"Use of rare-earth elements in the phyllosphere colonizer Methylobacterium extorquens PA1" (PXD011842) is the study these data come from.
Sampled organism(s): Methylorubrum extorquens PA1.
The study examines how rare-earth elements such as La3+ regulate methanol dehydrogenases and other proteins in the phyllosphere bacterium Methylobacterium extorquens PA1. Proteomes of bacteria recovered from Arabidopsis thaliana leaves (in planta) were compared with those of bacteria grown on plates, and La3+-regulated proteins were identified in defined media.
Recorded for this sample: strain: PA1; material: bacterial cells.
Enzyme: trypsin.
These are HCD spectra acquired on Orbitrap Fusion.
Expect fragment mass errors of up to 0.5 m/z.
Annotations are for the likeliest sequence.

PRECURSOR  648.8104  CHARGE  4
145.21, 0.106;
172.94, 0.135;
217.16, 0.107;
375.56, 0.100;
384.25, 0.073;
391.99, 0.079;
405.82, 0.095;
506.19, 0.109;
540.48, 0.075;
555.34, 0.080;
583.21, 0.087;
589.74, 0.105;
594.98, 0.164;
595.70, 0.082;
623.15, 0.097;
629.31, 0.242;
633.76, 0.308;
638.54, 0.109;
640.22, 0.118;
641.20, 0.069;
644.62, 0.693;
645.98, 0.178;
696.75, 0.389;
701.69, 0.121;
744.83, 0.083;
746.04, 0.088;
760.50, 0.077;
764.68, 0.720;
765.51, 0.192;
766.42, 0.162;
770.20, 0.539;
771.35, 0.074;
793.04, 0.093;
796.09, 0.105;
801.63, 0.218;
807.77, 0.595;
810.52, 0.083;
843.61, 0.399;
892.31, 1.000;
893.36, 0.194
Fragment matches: 760.50 -> y5; 645.98 -> y9²⁺; 696.75 -> y10²⁺ +T; 770.20 -> y11²⁺ +F; 843.61 -> y12²⁺ +F; 892.31 -> y13²⁺ +P; 594.98 -> y13³⁺; 764.68 -> y18³⁺; 807.77 -> y19³⁺ +E; 172.94 -> b1 +[Carbamyl]-E; 810.52 -> b7; 405.82 -> b7²⁺; 555.34 -> b5-NH3; 644.62 -> prec-H2O⁴⁺
Ranked matches:
  [Carbamyl]-EEGGRHTPFFTNYRPQFYFR (0.40)
Precursor neutral mass: 2591.212 Da